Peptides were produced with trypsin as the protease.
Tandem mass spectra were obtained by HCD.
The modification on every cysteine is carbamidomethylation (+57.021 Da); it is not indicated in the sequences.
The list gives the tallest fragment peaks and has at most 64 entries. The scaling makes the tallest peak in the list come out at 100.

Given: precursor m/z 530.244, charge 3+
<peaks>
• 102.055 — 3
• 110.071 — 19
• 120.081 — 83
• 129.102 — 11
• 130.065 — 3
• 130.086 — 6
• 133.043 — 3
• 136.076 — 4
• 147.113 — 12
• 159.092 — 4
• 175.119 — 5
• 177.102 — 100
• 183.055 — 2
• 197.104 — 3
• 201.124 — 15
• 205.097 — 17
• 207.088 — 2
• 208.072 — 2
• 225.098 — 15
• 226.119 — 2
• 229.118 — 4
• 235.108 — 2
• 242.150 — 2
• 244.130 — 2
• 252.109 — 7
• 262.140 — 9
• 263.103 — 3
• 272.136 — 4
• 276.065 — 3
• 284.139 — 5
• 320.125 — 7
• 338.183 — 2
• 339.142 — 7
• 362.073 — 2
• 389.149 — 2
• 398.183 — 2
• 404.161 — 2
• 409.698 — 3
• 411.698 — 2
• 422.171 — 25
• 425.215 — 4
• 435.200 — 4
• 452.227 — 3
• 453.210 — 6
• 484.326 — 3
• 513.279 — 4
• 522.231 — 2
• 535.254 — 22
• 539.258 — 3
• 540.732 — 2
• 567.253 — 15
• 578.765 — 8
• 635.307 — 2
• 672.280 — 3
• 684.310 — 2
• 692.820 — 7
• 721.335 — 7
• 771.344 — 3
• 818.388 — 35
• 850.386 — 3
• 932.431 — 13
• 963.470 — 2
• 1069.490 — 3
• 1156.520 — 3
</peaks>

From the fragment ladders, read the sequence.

The precursor ion at m/z 530.244 carries charge 3+, so its neutral mass is 1587.710 Da.

We read the y series from the C-terminus, starting from water plus a proton (19.018):
y1 147.113: +128.095 = K
y2 262.140: +115.027 = D
y3 422.171: +160.031 = C(+57.02)
y4 535.254: +113.083 = L/I
y5 721.335: +186.081 = W
y6 818.388: +97.053 = P
y7 932.431: +114.043 = N
y8 1069.490: +137.059 = H
y9 1156.520: +87.030 = S
MH+ minus the last y ion: 432.20 = residues not identified by this step

The b-ion series, read from the N-terminus, with a start of 1.007 (one proton):
b2 205.097: +204.090 = a gap consistent with F + G
b3 320.125: +115.028 = D
b ion 771.344: +451.219 = residues not identified by this step

Joining the ladders at b 320.125 and y 1156.520: 113.08 = L/I

From these steps alone: (204.090 Da)DLSHNPWLCDK. Leu and Ile weigh the same, so both are written L.

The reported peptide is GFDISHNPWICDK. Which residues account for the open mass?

GF weighs 204.090, for the gap of 204.090.
The peptide's calculated mass is 1587.714 Da.

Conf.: 0.99
Labelled peaks:
a2 177.10
Imm-F 120.08
y6 818.39
y3 422.17
y4 535.25
Imm-H 110.07
b2 205.10
internal IS 201.12
internal SH 225.10
y7 932.43
y1 147.11
y1-H2O 129.10
y2 262.14
y9 2+ 578.77
internal HN 252.11
y11 2+ 692.82
internal SHN 339.14
y5 721.34
b3 320.13
internal DISH 453.21
y1-NH3 130.09
internal PW 284.14
Imm-W 159.09
internal DI 229.12
internal PWICD 672.28
internal SH-CO 197.10
y6 2+ 409.70
Imm-C(cam) 133.04
internal ISHN 452.23
b8-H2O 850.39
y9 1156.52
internal FD 263.10
b7 771.34
y8 1069.49
internal CD 276.07
internal NPW 398.18
y3-H2O 404.16
internal SH-H2O 207.09
internal ISH 338.18
y10 2+ 635.31
y2-H2O 244.13
y11-NH3 2+ 684.31
internal FD-CO 235.11
internal ICD 389.15